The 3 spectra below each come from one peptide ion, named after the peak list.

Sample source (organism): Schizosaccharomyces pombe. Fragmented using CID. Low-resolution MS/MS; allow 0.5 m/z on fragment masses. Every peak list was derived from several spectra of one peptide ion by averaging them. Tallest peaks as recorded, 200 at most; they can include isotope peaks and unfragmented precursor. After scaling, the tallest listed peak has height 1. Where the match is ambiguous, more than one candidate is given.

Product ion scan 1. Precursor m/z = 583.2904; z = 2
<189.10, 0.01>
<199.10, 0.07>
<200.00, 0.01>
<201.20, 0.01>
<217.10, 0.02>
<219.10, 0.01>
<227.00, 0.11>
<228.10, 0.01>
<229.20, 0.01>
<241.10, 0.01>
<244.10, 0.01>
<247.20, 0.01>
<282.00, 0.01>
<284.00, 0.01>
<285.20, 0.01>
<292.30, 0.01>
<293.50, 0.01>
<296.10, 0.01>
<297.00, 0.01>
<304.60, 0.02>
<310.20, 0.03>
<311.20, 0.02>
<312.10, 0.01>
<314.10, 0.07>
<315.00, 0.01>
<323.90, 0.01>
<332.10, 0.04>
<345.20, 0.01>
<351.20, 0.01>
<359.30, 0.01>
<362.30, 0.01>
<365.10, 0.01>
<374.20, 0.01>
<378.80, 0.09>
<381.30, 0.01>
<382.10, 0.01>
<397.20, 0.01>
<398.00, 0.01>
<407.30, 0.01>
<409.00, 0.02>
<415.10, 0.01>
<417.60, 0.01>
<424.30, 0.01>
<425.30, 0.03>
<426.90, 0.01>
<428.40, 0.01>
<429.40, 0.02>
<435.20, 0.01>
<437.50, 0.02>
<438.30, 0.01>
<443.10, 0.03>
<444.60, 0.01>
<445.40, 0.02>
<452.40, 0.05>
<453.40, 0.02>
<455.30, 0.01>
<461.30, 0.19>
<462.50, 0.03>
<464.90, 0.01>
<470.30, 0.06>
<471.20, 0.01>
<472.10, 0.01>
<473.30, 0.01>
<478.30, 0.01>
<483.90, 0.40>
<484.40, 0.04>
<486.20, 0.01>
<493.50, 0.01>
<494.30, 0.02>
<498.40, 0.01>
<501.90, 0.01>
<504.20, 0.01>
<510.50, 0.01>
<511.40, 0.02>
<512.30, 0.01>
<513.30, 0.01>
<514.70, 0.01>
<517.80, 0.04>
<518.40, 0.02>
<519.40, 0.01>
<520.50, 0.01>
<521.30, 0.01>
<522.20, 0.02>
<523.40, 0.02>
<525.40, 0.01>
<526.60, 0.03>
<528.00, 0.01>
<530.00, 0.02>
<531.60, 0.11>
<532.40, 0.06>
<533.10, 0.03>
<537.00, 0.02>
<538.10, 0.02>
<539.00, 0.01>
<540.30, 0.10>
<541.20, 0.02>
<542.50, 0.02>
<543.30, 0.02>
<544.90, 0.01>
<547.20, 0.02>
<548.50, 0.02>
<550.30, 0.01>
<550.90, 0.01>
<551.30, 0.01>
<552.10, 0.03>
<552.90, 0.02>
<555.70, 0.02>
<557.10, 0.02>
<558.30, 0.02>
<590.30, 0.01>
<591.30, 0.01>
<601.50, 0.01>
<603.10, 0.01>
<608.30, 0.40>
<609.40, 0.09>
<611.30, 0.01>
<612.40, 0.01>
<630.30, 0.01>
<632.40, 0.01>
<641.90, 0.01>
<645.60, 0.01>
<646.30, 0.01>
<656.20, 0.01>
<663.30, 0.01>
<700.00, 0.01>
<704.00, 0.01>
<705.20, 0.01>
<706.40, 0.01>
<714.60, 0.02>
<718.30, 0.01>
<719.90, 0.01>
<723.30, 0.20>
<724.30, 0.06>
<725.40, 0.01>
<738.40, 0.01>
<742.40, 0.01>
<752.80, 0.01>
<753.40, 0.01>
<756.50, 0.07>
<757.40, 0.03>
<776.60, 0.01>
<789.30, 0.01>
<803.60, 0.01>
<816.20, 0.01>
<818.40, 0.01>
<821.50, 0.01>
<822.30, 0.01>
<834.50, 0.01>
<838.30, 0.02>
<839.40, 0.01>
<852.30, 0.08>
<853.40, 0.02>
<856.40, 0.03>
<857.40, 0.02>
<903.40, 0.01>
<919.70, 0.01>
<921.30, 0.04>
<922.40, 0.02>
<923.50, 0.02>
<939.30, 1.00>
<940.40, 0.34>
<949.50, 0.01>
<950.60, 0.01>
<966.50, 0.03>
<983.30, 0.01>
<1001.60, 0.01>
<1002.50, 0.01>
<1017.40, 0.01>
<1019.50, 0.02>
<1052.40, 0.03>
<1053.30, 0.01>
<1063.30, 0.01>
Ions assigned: 310.20 = y2, 608.30 = y5, 723.30 = y6, 852.30 = y7, 939.30 = y8, 470.30 = y8²⁺, 1052.40 = y9, 227.00 = b2, 314.10 = b3, 443.10 = b4, 856.40 = b8, 921.30 = y8-H2O, 461.30 = y8-H2O²⁺, 425.30 = b4-H2O, 540.30 = b5-H2O, 199.10 = a2, 541.20 = b5-H2O 13C, 609.40 = y5 13C, 853.40 = y7 13C, 940.40 = y8 13C, 1053.30 = y9 13C
Leading candidate: LLSEDPSNYK
Match probability: 0.99
Alternatives: -

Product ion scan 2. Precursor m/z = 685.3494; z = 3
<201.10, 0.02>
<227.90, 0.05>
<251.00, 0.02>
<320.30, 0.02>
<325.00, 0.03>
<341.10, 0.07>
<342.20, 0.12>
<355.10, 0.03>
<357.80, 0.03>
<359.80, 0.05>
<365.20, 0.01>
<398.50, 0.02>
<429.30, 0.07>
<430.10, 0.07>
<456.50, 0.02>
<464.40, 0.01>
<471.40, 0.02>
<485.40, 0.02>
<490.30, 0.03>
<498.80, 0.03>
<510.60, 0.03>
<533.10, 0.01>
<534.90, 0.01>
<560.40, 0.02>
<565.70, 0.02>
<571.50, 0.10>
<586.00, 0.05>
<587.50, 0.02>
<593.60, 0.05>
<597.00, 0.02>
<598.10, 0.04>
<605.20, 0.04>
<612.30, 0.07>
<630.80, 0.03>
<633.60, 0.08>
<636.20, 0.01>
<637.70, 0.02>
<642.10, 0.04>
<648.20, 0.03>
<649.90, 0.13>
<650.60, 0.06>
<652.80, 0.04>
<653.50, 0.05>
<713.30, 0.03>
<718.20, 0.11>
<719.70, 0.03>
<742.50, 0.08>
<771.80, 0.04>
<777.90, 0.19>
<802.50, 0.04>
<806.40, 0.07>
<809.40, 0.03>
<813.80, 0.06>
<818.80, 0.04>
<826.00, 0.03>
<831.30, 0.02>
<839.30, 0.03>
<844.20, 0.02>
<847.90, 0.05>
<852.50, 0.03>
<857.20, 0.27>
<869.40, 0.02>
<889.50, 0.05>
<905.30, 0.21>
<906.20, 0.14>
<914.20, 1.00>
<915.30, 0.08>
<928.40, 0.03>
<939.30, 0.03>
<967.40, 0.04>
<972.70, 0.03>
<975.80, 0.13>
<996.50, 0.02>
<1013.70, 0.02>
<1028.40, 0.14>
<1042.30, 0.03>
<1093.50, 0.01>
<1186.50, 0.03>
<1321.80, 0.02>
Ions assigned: 490.30 = y4, 718.20 = y6, 593.60 = y10²⁺, 649.90 = y11²⁺, 742.50 = y13²⁺, 777.90 = y14²⁺, 857.20 = y16²⁺, 914.20 = y17²⁺, 342.20 = b3, 429.30 = b4, 571.50 = b6, 869.40 = b9, 612.30 = b12²⁺, 905.30 = y17-H2O²⁺ or y17-NH3²⁺
Leading candidate: NLNSAANALHC[Carbamidomethyl]GIIDITEK
Match probability: 0.99
Alternatives: -

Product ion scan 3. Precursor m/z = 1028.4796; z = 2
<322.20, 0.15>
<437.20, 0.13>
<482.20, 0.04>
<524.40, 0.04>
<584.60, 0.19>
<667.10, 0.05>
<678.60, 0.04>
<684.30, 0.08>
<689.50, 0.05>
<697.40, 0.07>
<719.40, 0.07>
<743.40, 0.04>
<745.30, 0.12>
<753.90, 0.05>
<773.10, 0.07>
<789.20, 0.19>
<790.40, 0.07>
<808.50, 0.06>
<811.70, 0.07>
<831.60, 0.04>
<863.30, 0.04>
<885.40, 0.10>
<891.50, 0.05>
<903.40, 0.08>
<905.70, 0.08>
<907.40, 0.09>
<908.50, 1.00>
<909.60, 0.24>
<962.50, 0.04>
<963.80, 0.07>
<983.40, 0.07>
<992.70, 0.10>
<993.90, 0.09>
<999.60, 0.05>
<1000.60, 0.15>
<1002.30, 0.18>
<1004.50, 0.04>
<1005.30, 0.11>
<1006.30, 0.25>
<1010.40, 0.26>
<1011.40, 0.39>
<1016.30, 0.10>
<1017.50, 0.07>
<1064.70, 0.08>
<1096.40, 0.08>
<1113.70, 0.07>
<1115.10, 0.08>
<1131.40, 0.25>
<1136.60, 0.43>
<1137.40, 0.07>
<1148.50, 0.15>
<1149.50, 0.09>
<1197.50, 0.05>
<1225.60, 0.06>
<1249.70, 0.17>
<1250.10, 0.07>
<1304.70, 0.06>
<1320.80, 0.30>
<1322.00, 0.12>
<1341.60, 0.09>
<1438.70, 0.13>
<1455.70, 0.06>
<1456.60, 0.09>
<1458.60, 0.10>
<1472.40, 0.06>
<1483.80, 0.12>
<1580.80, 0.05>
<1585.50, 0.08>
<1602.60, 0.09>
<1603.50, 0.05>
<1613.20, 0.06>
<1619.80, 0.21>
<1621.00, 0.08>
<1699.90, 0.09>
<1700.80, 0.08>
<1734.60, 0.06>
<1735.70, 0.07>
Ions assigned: 322.20 = y2, 437.20 = y3, 697.40 = y5, 908.50 = y7, 1136.60 = y9, 1249.70 = y10, 1320.80 = y11, 1483.80 = y12, 1699.90 = y14, 907.40 = y15²⁺, 1148.50 = b10, 1619.80 = b14, 891.50 = y7-NH3, 1004.50 = y8-H2O, 962.50 = y16-H2O²⁺, 719.40 = b6-NH3, 903.40 = b8-NH3, 1341.60 = b12-H2O, 1455.70 = b13-NH3, 909.60 = y7 13C, 1137.40 = y9 13C, 1149.50 = b10 13C, 1322.00 = y11 13C, 1621.00 = b14 13C, 1700.80 = y14 13C
Leading candidate: NQNSEYALNNPNLFDFR
Match probability: 0.99
Alternatives: -